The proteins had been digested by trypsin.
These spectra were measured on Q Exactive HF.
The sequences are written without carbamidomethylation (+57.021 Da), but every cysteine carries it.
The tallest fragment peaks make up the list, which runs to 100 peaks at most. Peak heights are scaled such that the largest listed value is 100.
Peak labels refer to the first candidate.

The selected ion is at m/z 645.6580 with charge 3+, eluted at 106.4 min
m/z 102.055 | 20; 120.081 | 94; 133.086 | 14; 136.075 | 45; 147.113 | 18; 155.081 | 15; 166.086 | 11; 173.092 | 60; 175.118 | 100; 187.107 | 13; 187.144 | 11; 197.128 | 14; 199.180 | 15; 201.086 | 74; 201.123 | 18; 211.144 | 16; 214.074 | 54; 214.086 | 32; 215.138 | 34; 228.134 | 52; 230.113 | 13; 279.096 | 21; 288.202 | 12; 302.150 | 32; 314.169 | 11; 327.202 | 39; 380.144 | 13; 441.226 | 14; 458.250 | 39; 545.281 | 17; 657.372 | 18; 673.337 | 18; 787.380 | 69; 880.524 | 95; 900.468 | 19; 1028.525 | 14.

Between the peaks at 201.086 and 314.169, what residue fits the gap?
The gap equals 113.083 and corresponds to leucine or isoleucine (L/I), which has a residue mass of 113.084.

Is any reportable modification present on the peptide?
No reportable modification.

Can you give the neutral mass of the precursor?
Neutral mass: 1933.952 Da; formula: (m/z − 1.00728) × 3.

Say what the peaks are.
175.118 is y1 | 201.086 is b2 | 787.380 is y6 | 173.092 is a2 | 228.134 is int. LN | 136.075 is Imm-Y | 458.250 is y3 | 215.138 is int. LT | 102.055 is Imm-E | 900.468 is y7 | 673.337 is y5 | 201.123 is int. LS | 545.281 is y4 | 1028.525 is y8 | 197.128 is int. LT-H2O | 441.226 is y3-NH3 | 380.144 is int. SEY | 230.113 is int. TQ | 314.169 is b3 | 187.144 is int. LT-CO

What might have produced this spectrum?
AELSEYLTQLNQSPWR
P(correct): 99%
Alternative assignments: n/a

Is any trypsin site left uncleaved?
Missed sites: 0.

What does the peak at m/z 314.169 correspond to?
m/z 314.169, ion b3, the first 3 residues (AEL), charge 1+.